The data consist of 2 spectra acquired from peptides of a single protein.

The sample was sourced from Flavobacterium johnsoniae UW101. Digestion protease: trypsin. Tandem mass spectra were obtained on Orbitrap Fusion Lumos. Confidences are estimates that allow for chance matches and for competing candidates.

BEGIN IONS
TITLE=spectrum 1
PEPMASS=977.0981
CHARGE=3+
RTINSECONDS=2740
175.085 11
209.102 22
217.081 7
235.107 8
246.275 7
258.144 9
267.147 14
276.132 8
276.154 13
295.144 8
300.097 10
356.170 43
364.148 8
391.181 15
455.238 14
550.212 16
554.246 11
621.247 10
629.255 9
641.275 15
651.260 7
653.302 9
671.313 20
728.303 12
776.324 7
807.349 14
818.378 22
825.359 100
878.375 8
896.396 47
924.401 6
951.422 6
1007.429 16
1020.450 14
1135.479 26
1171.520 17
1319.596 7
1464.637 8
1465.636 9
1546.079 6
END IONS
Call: AHFVSEFW[+15.9949]DLTDFFFQAPSSYDEK
Confidence: fairly high
Labelled peaks: 209.10 [b2] | 217.08 [SE internal] | 258.14 [y2-H2O] | 267.15 [FF-CO internal] | 276.13 [FQ internal] | 276.15 [y2] | 295.14 [FF internal] | 356.17 [b3] | 364.15 [SEF internal] | 391.18 [y3] | 455.24 [b4] | 550.21 [PSSYD internal] | 554.25 [y4] | 641.28 [y5] | 653.30 [b6-H2O] | 671.31 [b6] | 728.30 [y6] | 807.35 [y7-H2O] | 818.38 [b7] | 825.36 [y7] | 896.40 [y8] | 1007.43 [y9-NH3] | 1020.45 [b8] | 1135.48 [b9] | 1171.52 [y10] | 1464.64 [b12] | 1465.64 [b12 isotope]

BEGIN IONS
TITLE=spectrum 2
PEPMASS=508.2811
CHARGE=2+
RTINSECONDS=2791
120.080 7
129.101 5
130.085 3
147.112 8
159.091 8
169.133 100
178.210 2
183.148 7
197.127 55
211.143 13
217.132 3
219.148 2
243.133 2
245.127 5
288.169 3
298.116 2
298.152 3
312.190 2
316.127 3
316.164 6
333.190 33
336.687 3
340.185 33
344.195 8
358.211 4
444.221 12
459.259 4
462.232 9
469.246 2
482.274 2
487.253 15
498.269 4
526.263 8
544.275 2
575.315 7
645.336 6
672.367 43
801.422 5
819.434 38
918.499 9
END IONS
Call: PVFPLEWK
Confidence: high
Labelled peaks: 120.08 [Imm-F] | 129.10 [y1-H2O] | 130.09 [y1-NH3] | 147.11 [y1] | 159.09 [Imm-W] | 169.13 [a2] | 183.15 [PL-CO internal] | 197.13 [b2] | 211.14 [PL internal] | 217.13 [FP-CO internal] | 243.13 [LE internal] | 245.13 [FP internal] | 298.12 [EW-H2O internal] | 316.13 [EW internal] | 316.16 [y2-NH3] | 333.19 [y2] | 336.69 [y5++] | 340.19 [PLE internal] | 344.20 [b3] | 358.21 [FPL internal] | 444.22 [y3-H2O] | 462.23 [y3] | 487.25 [FPLE internal] | 526.26 [PLEW internal] | 575.32 [y4] | 672.37 [y5] | 801.42 [y6-H2O] | 819.43 [y6] | 918.50 [y7]

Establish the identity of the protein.
Glutamate--tRNA ligase (gltX, A5FL73).

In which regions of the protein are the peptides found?
PVFPLEWK (272-279), AHFVSEFWDLTDFFFQAPSSYDEK (389-412).

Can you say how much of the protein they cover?
6% (32 of 501 residues).